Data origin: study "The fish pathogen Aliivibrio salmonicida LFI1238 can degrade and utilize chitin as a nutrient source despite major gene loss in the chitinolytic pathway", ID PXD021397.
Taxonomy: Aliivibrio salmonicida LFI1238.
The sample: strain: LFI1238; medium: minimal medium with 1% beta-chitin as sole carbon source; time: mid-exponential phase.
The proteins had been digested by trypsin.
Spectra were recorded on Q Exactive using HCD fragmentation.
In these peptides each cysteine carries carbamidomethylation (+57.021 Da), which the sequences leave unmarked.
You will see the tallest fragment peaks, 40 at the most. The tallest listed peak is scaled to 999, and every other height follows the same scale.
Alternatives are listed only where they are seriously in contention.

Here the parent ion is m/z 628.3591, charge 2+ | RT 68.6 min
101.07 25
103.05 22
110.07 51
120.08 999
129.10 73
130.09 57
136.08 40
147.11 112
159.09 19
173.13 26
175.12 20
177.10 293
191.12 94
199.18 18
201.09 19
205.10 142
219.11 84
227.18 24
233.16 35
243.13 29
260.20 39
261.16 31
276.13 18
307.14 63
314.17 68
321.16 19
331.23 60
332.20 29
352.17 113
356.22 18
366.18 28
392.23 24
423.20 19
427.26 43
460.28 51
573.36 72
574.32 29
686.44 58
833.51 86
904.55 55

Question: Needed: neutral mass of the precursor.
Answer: 1254.704 Da = 2 × (m/z − 1.00728).

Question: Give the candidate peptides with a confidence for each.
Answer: GFFAFILEAIK
How sure: 99%
Close rivals: none close

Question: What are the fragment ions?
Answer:
  120.08 imm. F
  129.10 y1-18
  130.09 y1-17
  147.11 y1
  177.10 a2
  191.12 FA-28 internal
  199.18 IL-28 internal
  201.09 EA internal
  205.10 b2
  219.11 FA internal
  227.18 IL internal
  233.16 FI-28 internal
  243.13 LE internal
  260.20 y2
  261.16 FI internal
  314.17 LEA internal
  331.23 y3
  332.20 AFI internal
  352.17 b3
  356.22 ILE internal
  366.18 FFA internal
  423.20 b4
  427.26 ILEA internal
  460.28 y4
  573.36 y5
  686.44 y6
  833.51 y7
  904.55 y8

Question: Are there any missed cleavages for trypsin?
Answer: None.